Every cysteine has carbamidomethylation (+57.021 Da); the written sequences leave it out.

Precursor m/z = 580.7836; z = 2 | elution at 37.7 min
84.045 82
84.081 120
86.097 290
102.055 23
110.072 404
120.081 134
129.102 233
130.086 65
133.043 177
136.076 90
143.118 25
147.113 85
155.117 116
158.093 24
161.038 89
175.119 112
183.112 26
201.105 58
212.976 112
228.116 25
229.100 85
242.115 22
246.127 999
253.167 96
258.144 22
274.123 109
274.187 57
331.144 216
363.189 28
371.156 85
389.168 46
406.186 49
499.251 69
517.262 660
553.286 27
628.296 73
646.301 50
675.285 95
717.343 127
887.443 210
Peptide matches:
1) CIGIAEPGSEK, probability 99%
Mods: only the fixed ones
Formula: C48H81N13O18S
Calculated mass: 1159.5543 Da
Precursor mass error: -1.4 ppm
Bonds covered: 7 of 10
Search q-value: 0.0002
Protein's organism: Dreissena polymorpha
Residues the ladder does not order: C1-I2, P7-G8, S9-E10
Peak annotations: 84.045: imm(E-H2O), 84.081: imm(K-NH3), 86.097: imm(L/I), 102.055: imm(E), 129.102: y1-H2O, 130.086: y1-NH3, 133.043: a1, 147.113: y1, 242.115: int(PGS), 246.127: a2, 258.144: y2-H2O, 274.123: b2, 331.144: b3, 363.189: y3, 371.156: int(EPGS), 499.251: y5-H2O, 517.262: y5, 628.296: y6-H2O, 646.301: y6, 717.343: y7, 887.443: y9

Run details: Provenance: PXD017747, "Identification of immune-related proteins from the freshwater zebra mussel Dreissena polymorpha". This one is from Dreissena polymorpha. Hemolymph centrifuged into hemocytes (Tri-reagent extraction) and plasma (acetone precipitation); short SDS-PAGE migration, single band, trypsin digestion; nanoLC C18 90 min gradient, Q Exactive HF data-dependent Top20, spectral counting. The protein sample was treated with trypsin for digestion. These spectra were measured on Q Exactive HF.